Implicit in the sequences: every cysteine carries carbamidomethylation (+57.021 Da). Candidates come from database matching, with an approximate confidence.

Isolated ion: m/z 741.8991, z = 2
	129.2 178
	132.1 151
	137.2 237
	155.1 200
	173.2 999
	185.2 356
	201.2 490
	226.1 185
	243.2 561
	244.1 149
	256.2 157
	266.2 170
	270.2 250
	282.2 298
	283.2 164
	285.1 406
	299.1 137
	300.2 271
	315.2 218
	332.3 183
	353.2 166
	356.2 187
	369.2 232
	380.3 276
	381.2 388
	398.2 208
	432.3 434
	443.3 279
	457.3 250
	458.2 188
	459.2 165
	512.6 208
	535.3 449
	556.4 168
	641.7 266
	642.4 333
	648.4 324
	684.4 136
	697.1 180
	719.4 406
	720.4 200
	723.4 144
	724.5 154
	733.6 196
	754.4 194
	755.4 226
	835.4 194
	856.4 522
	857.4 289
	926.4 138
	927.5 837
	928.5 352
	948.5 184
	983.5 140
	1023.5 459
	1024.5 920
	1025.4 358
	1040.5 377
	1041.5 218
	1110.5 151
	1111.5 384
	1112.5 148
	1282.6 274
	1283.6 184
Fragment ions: 155.1 (y1), 270.2 (y2), 398.2 (y3), 535.3 (y4), 648.4 (y5), 719.4 (y6), 856.4 (y7), 927.5 (y8), 1040.5 (y9), 1282.6 (y11), 201.2 (b2), 315.2 (b3), 443.3 (b4), 556.4 (b5), 835.4 (b8), 948.5 (b9), 137.2 (y1-H2O), 380.3 (y3-H2O), 381.2 (y3-NH3), 173.2 (a2), 720.4 (y6 13C), 857.4 (y7 13C), 928.5 (y8 13C), 1041.5 (y9 13C), 1283.6 (y11 13C)
Best match: TVNQLAHALHQDK[+8.0142]
Posterior probability: 99%
Mass error: +0.4 ppm
Precursor neutral mass: 1481.784 Da
Order not shown by the fragments: T1-V2

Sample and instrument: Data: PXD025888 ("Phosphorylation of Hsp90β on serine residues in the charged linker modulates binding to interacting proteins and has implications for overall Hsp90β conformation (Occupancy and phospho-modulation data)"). The analysed material came from Homo sapiens. Note that the instrument was Orbitrap Fusion. Fragment tolerance: 0.5 m/z.